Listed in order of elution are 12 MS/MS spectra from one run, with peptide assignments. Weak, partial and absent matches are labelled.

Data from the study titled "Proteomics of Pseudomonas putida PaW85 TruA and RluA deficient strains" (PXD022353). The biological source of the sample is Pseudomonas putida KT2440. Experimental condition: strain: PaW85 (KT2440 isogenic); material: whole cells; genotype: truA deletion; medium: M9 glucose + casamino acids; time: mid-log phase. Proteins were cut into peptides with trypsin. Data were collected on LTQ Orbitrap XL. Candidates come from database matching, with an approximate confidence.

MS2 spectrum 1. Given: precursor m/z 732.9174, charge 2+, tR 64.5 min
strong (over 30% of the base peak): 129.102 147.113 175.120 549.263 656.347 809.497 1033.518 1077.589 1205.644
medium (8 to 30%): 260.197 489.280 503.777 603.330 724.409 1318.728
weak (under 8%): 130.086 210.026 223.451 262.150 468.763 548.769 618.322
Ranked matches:
1. SRAVAGNPPGVAQIK [0.90]
Elemental formula: C63H109N21O19
Protein's organism: Pseudomonas putida
Identified fragments: 129.10 y1-H2O; 130.09 y1-NH3; 147.11 y1; 260.20 y2; 503.78 b11²⁺; 603.33 b13²⁺; 656.35 b7; 724.41 p-NH3²⁺; 809.50 y8; 1077.59 b12; 1205.64 b13; 1318.73 b14

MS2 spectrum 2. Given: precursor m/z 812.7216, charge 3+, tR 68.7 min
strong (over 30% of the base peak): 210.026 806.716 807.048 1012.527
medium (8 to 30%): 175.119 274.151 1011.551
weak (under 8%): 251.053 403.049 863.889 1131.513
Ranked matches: no peptide assigned

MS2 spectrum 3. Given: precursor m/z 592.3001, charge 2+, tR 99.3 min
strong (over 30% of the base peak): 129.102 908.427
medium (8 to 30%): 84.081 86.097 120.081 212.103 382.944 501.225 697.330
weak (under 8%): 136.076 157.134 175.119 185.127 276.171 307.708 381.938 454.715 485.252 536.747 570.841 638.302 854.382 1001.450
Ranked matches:
1. FKPNPDYFR [0.70]
Identified fragments: 84.08 immonium K-NH3; 120.08 immonium F; 136.08 immonium Y; 175.12 y1; 276.17 b2; 454.72 y7²⁺; 485.25 y3; 697.33 y5; 908.43 y7

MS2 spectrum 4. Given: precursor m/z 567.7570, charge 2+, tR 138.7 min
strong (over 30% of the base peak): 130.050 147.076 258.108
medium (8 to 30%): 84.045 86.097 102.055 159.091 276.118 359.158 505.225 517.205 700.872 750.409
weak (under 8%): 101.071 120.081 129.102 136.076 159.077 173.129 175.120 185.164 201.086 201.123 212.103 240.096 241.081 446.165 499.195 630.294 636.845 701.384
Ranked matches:
1. SGWDAIASAEQ [0.85]
Elemental formula: C48H71N13O19
Protein's organism: Pseudomonas putida
Identified fragments: 84.05 immonium E-H2O; 86.10 immonium L/I; 101.07 immonium Q; 102.06 immonium E; 130.05 y1-NH3; 147.08 y1; 159.08 internal AS; 159.09 immonium W; 201.09 internal AE; 258.11 y2-H2O; 276.12 y2; 359.16 internal ASAE; 446.17 b4; 499.20 b5-H2O; 505.23 y5; 517.21 b5; 630.29 b6

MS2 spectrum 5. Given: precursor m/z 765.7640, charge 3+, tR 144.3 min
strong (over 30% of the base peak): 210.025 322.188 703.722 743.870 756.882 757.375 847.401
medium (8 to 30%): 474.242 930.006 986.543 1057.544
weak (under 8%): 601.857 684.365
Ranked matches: unknown

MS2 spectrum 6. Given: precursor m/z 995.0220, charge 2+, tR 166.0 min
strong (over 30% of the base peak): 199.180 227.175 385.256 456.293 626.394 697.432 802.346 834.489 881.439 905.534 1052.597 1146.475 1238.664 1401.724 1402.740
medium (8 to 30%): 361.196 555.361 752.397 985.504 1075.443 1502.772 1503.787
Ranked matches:
1. ILEETYGVFSHSAVAPLR [0.85]
Elemental formula: C91H141N23O27
Protein's organism: Pseudomonas putida
Identified fragments: 199.18 a2; 227.18 b2; 385.26 y3; 456.29 y4; 555.36 y5; 626.39 y6

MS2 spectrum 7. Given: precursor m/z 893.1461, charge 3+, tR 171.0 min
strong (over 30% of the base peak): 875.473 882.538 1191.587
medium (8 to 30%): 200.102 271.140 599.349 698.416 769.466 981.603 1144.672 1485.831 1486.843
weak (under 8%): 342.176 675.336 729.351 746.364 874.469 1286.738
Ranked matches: not identified

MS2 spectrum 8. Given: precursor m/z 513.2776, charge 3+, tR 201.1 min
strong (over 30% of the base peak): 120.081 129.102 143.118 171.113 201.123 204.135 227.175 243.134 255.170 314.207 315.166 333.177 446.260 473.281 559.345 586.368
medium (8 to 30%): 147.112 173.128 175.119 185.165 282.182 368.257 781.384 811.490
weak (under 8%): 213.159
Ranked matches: unassigned

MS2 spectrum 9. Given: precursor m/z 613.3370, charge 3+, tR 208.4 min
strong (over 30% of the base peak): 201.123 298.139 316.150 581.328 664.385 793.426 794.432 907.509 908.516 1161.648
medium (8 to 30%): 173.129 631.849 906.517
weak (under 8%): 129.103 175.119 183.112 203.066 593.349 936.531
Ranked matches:
1. ISEFVTPQMLEFLKR [0.85]
Elemental formula: C85H136N20O23S
Protein's organism: Pseudomonas putida
Identified fragments: 173.13 a2; 175.12 y1; 183.11 b2-H2O; 201.12 b2; 581.33 y9²⁺; 631.85 y10²⁺; 936.53 y7; 1161.65 y9

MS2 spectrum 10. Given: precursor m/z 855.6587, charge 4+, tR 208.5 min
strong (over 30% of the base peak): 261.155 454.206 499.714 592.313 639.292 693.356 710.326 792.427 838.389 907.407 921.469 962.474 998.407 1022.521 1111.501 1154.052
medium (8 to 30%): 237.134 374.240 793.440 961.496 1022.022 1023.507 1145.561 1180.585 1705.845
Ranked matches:
1. VHAEAMAQC[Carbamidomethyl]IGEETGKPLWESATEVTSM[Oxidation]VNK [0.60]
Identified fragments: 237.13 b2; 261.16 y2; 499.71 b9²⁺; 639.29 b6; 710.33 b7; 838.39 b8; 998.41 b9; 1111.50 b10

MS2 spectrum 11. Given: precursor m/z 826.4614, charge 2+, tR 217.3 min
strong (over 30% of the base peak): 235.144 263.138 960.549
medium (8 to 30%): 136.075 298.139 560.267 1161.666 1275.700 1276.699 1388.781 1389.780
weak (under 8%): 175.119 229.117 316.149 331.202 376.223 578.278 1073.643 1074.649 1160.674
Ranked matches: no confident match
Several fragments fit a peptide of similar m/z: YVIDSIPIYVIAER [z=2] - 175.12 y1; 263.14 b2; 376.22 b3; 578.28 b5; 960.55 y8; 1160.67 y10; 1275.70 y11; 1388.78 y12

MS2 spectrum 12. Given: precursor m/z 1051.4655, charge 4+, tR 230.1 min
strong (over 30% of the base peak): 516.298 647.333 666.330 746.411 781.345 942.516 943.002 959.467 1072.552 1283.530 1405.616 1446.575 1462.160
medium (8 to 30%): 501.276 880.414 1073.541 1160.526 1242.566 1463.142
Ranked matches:
1. SKGGEQGAMLIGWSGDNGDPDNWLGTLYGC[Carbamidomethyl]DAVDGNNFSK [0.60]
Identified fragments: 666.33 y6; 781.35 y7; 880.41 y8; 959.47 b10; 1072.55 b11; 1283.53 y12; 1446.58 y13